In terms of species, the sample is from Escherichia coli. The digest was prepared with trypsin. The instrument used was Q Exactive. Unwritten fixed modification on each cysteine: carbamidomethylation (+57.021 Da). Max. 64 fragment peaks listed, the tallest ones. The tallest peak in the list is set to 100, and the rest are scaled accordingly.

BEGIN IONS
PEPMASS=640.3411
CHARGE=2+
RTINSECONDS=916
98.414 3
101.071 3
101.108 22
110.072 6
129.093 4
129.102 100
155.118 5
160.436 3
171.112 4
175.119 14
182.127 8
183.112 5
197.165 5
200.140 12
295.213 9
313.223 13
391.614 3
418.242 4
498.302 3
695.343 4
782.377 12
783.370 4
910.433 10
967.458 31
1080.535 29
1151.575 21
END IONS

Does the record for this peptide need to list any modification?
No modifications to list.

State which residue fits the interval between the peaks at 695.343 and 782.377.
Here the gap is 87.034, a match for serine (S) with its residue mass of 87.032.

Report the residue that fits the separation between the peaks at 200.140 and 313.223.
Gap: 113.083 | Match: leucine or isoleucine (L/I) | Residue mass: 113.084

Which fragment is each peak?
{"175.119": "y1", "418.242": "y4", "695.343": "y7", "782.377": "y8", "910.433": "y10", "967.458": "y11", "1080.535": "y12", "1151.575": "y13", "200.140": "b2", "313.223": "b3", "498.302": "b6", "182.127": "b2-H2O", "183.112": "b2-NH3", "295.213": "b3-H2O", "101.108": "a1", "171.112": "int LG"}

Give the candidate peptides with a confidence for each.
KALGGASGGYTAAR (confidence 99%)

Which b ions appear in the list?
b2, b3 and b6.